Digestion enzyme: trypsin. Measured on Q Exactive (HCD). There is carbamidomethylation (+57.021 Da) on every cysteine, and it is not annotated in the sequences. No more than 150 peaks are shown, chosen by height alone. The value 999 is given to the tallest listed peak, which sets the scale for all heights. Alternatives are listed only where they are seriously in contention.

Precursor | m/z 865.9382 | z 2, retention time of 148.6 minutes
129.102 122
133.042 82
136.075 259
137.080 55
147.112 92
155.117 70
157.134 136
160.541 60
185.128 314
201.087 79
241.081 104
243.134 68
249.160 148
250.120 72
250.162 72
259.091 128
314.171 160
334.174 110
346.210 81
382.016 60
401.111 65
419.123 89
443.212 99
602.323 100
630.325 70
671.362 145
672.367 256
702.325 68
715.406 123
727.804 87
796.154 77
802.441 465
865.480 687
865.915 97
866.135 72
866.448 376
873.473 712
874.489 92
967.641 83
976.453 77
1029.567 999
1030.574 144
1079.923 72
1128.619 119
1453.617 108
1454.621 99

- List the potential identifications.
  LAEECVGVASLQQQAK 0.99

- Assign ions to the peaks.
  y1-H2O at 129.102, immonium C(cam) at 133.042, y1 at 147.112, a2 at 157.134, b2 at 185.128, int. AE at 201.087, int. EE-H2O at 241.081, int. EE at 259.091, b3 at 314.171, y3 at 346.210, int. EEC-H2O at 401.111, int. EEC at 419.123, b4 at 443.212, y5 at 602.323, y6 at 715.406, y7 at 802.441, y8 at 873.473, y10 at 1029.567, y10 iso1 at 1030.574, y11 at 1128.619

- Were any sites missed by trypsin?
  There are none.